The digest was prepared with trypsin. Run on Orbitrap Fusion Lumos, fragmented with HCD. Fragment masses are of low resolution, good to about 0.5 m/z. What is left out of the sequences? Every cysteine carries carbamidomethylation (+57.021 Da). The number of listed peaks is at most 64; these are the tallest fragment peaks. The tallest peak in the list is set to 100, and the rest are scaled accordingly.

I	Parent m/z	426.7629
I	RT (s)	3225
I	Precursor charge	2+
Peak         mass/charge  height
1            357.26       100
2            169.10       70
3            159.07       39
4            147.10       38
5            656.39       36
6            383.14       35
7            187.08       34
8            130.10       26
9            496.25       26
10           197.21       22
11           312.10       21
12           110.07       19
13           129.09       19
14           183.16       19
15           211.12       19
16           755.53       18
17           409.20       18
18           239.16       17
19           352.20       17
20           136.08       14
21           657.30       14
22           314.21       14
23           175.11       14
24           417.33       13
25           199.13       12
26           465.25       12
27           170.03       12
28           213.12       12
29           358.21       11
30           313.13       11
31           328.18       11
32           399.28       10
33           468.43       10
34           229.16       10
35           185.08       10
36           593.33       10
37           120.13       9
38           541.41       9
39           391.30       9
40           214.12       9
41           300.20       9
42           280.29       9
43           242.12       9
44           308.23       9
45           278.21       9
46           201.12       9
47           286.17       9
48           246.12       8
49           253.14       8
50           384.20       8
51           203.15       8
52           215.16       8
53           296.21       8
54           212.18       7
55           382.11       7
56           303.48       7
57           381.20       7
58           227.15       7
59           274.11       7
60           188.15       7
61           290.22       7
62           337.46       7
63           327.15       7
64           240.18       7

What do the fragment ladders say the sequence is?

At charge 2+, a precursor m/z of 426.7629 gives a neutral mass of 851.511 Da.

y series, C-terminal end first, starting from the mass of water plus a proton (19.018):
y1 147.10: +128.08 = K/Q
y3 357.26: +210.16 = possibly L/I + P
y5 541.41: +184.15 = possibly A + L/I, or P + S
y6 656.39: +114.98 = D
y7 755.53: +99.14 = V
How far from the last y ion to MH+? 96.99 = P

b ions read from the N-terminal end; the starting point is a proton (1.007):
b2 197.21: +196.20 = possibly P + V
b3 312.10: +114.89 = D
b4 383.14: +71.04 = A
b5 496.25: +113.11 = L/I
b6 593.33: +97.08 = P
Subtracting water and the last b ion from MH+: 241.18 = possibly K/Q + L/I

b 593.33 plus y 147.10 differs from the neutral mass plus two protons by 113.10 = L/I

The peptide comes out as PVDAIPIK, calculated mass 851.512 Da. The ladders do not distinguish L from I or K from Q.

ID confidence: very high
Assigned peaks:
mz,ion
357.26,y3
169.10,a2
147.10,y1
656.39,y6
383.14,b4
130.10,y1-17
496.25,b5
197.21,b2
312.10,b3
129.09,y1-18
755.53,y7
657.30,y6 isotope
358.21,y3 isotope
593.33,b6
541.41,y5
384.20,b4 isotope